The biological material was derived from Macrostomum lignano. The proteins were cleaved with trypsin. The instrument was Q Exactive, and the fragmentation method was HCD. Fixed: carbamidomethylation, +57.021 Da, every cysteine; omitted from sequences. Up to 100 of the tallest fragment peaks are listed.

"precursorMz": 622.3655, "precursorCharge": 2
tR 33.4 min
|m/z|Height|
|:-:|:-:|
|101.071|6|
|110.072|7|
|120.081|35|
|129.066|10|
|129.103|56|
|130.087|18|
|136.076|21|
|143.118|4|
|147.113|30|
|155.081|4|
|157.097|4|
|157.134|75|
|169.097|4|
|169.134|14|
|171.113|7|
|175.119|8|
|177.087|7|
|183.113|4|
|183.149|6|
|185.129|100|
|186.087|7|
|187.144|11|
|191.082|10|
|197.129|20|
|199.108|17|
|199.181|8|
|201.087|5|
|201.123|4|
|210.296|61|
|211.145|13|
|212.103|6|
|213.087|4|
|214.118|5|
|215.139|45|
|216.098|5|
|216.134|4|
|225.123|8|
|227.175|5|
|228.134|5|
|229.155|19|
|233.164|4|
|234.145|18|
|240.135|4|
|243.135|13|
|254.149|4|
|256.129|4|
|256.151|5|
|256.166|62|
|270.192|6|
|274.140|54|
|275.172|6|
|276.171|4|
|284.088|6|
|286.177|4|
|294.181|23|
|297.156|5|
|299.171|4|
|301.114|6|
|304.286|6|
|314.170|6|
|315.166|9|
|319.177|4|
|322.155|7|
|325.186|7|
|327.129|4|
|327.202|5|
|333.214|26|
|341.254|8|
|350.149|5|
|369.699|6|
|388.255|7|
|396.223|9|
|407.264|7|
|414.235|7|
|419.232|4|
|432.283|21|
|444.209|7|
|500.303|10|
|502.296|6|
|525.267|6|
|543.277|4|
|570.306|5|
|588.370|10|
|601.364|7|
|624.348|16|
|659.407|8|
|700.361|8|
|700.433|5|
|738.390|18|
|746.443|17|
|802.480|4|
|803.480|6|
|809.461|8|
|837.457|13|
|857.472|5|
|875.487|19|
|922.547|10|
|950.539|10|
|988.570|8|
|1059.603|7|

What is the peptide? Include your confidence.
IAALESAGVVVSK (99%)

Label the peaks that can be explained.
147.113 y1+, 234.145 y2+, 333.214 y3+, 432.283 y4+, 588.370 y6+, 659.407 y7+, 746.443 y8+, 875.487 y9+, 988.570 y10+, 1059.603 y11+, 185.129 b2+, 256.166 b3+, 129.103 y1-H2O+, 130.087 y1-NH3+, 216.134 y2-H2O+, 286.177 y6-NH3++, 857.472 y9-H2O+, 157.134 a2+, 216.098 int(SAG), 228.134 int(AGV), 314.170 int(ALE), 315.166 int(SAGV), 327.202 int(AGVV)

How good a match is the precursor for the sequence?
The m/z calculates to 622.3665, so the error is -1.5 ppm.

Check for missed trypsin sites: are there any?
None were missed.

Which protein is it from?
CoA_binding domain-containing protein (A0A1I8FEZ0), residues 332 to 344; it is shared, with other genes numbering 3.